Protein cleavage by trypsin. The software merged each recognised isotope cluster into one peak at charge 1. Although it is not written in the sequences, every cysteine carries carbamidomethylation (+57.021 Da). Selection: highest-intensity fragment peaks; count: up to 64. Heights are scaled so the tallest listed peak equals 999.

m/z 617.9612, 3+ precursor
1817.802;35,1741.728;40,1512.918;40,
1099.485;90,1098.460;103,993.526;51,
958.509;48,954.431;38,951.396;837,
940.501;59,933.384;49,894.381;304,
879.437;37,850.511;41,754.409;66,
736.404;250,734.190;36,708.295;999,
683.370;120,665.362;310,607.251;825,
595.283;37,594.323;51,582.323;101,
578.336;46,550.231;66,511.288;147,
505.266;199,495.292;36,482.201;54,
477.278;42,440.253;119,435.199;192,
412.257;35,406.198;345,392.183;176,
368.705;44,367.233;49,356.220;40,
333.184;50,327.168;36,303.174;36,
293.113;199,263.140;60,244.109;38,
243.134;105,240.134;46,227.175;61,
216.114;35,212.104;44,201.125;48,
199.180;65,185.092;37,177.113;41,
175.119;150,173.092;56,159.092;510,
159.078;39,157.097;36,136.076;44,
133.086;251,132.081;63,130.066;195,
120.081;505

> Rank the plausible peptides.
#1 SPAALAATAFGWTGN[Deamidated]MER (0.99)

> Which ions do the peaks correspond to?
120.08 immonium F; 157.10 a2; 159.08 int. TG; 159.09 immonium W; 173.09 int. AT; 175.12 y1; 185.09 b2; 216.11 int. GW-28; 240.13 int. PAA; 244.11 int. GW; 327.17 b4; 412.26 a5; 435.20 y3; 440.25 b5; 495.29 int. PAALAA; 511.29 b6; 550.23 y4; 582.32 b7; 607.25 y5; 665.36 b8-18; 683.37 b8; 708.30 y6; 736.40 b9-18; 754.41 b9; 894.38 y7; 933.38 y8-18; 940.50 b11-18; 951.40 y8; 958.51 b11; 1098.46 y9

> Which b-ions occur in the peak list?
b2, b4, b5, b6, b7, b8, b9 and b11.

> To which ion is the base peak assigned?
The peak at m/z 708.295 is y6: the last 6 residues (TGNMER), charge 1+.

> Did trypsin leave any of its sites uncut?
The peptide contains none.

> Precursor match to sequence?
The error is -0.2 ppm, given a calculated m/z of 617.9613.